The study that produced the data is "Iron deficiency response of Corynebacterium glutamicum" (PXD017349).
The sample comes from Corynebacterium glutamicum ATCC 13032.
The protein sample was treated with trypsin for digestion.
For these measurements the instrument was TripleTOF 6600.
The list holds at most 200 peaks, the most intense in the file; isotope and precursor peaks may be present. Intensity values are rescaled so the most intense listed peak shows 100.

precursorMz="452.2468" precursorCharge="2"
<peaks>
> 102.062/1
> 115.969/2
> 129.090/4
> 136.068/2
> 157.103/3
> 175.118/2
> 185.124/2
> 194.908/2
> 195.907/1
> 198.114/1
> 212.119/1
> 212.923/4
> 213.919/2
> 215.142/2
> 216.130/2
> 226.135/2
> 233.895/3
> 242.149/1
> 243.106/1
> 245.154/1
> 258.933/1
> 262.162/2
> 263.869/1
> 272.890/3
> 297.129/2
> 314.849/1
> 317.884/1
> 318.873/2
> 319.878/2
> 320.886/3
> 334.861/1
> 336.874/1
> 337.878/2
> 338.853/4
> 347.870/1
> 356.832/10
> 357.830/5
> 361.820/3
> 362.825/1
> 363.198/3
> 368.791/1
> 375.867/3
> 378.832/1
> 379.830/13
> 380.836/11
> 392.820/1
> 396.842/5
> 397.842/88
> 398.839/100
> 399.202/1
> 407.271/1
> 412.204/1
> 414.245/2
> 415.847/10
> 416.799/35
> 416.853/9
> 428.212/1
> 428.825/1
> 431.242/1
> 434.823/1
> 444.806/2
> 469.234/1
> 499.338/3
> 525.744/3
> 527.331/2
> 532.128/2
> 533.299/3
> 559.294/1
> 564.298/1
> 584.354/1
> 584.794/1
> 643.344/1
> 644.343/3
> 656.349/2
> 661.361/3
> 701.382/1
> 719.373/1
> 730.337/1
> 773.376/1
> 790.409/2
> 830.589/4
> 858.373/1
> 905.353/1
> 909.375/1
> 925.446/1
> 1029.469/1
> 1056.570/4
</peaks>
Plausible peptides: {"LEQGITSR": "90%"}
Formula: C37H66N12O14
Intensity explained: 4%
Protein's organism: Corynebacterium glutamicum
Order not shown by the fragments: T6-S7
Peaks accounted for:
mz,ion
175.118,y1
363.198,y3
428.212,b4
533.299,y5
643.344,y6-H2O
661.361,y6
773.376,y7-NH3
790.409,y7